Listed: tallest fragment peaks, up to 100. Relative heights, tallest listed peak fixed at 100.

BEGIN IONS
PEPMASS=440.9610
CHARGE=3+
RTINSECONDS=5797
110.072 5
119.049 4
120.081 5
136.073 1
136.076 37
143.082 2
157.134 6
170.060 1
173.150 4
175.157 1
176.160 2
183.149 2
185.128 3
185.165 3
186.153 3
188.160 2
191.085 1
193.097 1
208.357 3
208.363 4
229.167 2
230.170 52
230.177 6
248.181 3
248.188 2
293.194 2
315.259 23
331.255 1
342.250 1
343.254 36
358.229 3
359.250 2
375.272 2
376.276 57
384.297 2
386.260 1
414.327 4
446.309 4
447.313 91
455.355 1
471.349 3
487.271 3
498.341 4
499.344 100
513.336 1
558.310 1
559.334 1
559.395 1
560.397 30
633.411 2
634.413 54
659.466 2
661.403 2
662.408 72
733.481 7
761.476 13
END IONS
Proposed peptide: (tmt)-IVGYVLAK(tmt) (confidence 99%)
Molecular formula: C58[13C]8H111N11[15N]2O14; Theoretical neutral mass: 1319.8583 Da; Mass error: +2.2 ppm; Measured neutral mass: 1319.861 Da
Ion assignments: imm. Y at 136.076 | int. LA-CO at 157.134 | int. LA at 185.128 | whole tag at 230.170 | a1+ at 315.259 | b1+ at 343.254 | y1-NH3+ at 359.250 | y1+ at 376.276 | a2+ at 414.327 | y2+ at 447.313 | a3+ at 471.349 | b3+ at 499.344 | y3+ at 560.397 | a4+ at 634.413 | y4+ at 659.466 | b4+ at 662.408 | a5+ at 733.481 | b5+ at 761.476

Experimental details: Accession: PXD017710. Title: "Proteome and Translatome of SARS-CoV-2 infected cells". This one is from Homo sapiens. Recorded for this sample: run type: fraction series; material: cells; fraction: 8. The enzyme used for digestion was trypsin. For these measurements the instrument was Q Exactive HF and fragmentation was done by HCD.